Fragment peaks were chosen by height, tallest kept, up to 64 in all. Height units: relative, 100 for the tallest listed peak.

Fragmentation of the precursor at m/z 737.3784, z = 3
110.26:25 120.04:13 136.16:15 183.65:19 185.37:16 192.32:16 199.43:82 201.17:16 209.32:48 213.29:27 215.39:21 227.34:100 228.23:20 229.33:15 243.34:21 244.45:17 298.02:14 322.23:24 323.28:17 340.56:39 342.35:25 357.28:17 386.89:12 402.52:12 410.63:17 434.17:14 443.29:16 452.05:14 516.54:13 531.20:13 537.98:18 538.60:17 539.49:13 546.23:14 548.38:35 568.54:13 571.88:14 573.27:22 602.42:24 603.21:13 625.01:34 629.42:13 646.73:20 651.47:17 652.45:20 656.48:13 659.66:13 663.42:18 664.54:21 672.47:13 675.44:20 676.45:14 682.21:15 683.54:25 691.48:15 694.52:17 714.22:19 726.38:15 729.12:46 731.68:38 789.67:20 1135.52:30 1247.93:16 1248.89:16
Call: no peptide assigned

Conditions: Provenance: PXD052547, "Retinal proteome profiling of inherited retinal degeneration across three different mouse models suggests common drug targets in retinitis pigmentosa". Source species: Mus musculus. The sample: material: retina; genotype: RhoP23H/WT heterozygous; health: retinitis pigmentosa model (autosomal dominant). Cleavage enzyme: trypsin. Spectra from Orbitrap Fusion Lumos, fragmentation method HCD. The fragment scans are low resolution (about ±0.5 m/z).